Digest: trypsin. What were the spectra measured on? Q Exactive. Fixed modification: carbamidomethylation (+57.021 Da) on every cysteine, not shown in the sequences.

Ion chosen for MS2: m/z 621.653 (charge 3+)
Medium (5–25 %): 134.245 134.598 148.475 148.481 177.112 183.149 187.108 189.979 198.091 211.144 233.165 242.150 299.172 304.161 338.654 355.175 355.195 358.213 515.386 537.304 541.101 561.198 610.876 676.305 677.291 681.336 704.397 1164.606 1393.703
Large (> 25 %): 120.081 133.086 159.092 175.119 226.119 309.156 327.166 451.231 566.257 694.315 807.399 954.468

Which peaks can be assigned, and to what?
175.119 = y1, 304.161 = y2, 451.231 = y3, 226.119 = y3^2+, 566.257 = y4, 694.315 = y5, 807.399 = y6, 954.468 = y7, 1164.606 = y9, 1393.703 = y11, 187.108 = b2, 676.305 = y5-18, 677.291 = y5-17, 338.654 = y5-18^2+, 355.175 = b3-18, 681.336 = b6-18, 183.149 = int PI-28, 211.144 = int PI, 242.150 = int IQ, 309.156 = int PQT-18, 327.166 = int PQT, 358.213 = int PIF, 537.304 = int PQTPI, 120.081 = F immonium, 159.092 = W immonium

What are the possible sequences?
- VSWPQTPIFIQDFER | 99%

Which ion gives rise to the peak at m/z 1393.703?
m/z 1393.703 is due to y11, that is, the last 11 residues (QTPIFIQDFER), charge 1+.

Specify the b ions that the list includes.
b2.